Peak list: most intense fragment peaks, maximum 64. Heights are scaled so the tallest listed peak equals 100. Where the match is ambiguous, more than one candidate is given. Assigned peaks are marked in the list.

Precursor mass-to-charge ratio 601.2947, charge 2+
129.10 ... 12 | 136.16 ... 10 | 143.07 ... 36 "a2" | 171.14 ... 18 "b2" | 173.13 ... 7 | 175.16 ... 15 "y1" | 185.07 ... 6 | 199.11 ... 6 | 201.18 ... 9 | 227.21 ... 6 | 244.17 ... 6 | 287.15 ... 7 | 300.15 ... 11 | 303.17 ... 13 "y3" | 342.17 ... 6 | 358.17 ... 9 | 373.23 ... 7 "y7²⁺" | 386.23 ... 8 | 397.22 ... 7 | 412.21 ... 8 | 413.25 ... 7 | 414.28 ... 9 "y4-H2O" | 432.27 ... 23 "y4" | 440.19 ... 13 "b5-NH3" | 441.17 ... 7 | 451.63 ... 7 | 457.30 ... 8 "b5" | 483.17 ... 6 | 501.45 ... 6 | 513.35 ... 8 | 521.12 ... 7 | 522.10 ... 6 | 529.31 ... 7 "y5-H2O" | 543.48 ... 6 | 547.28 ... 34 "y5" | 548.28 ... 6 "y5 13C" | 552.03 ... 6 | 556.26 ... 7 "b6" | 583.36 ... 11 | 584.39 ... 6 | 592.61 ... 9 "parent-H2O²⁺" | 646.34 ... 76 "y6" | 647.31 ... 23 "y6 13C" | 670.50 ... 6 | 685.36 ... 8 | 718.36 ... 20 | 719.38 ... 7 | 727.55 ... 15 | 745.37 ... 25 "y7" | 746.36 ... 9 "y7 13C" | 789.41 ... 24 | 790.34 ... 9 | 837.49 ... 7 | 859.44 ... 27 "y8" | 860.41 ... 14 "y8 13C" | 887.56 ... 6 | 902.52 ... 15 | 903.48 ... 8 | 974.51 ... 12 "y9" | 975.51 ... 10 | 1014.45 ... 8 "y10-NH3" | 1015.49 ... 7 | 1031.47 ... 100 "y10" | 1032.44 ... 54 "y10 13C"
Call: AVGDNVVDEAGR
P(correct): 0.99
Alternatives: none in contention
PTMs: none; Elemental formula: C48H80N16O20; Monoisotopic mass: 1200.5735 Da; Error: +1.1 ppm; Share of listed intensity explained: 61%; Bond coverage: 9 of 11; Order not fixed by the main ion series: A1-V2, A10-G11

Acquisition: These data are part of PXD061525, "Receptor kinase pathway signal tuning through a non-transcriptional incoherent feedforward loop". Sample from Arabidopsis thaliana. Protein digestion was performed with trypsin. Mass spectrometer: Orbitrap Fusion. The fragment scans are low resolution (about ±0.5 m/z).